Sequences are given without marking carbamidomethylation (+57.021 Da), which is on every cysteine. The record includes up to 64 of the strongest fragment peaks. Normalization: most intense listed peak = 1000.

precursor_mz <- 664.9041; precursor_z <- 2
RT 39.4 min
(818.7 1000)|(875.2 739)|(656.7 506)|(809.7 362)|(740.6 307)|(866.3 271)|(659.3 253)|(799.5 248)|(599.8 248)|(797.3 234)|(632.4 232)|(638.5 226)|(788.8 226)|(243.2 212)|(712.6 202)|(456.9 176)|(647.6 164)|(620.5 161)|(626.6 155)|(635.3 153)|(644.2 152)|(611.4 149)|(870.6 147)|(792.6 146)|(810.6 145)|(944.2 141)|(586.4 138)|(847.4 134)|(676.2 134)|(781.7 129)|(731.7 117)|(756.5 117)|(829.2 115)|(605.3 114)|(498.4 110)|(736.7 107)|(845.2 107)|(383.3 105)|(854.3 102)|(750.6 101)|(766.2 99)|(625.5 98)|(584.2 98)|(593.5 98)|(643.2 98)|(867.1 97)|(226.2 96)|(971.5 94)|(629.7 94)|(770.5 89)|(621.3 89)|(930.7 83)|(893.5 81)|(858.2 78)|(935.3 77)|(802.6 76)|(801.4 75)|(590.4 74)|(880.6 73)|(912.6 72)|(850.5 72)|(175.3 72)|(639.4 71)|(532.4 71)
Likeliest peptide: ITSDRLLIKGGR
Assignment confidence: good
Modifications: none
Elemental formula: C57H105N19O17
Share of listed intensity explained: 7%
Backbone bonds with an ion: 4 of 11
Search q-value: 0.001
Neutral mass: 1327.794 Da
Order not fixed by the main ion series: I1-R5, I8-G11
Marked peaks:
y1: 175.3
y6: 643.2
y7: 756.5
b7: 799.5
y8++ or b8++: 456.9

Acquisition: Derived from Pogona vitticeps. Peptides were produced with trypsin as the protease. Note that the instrument was Orbitrap Fusion Lumos. Fragment tolerance: 0.5 m/z.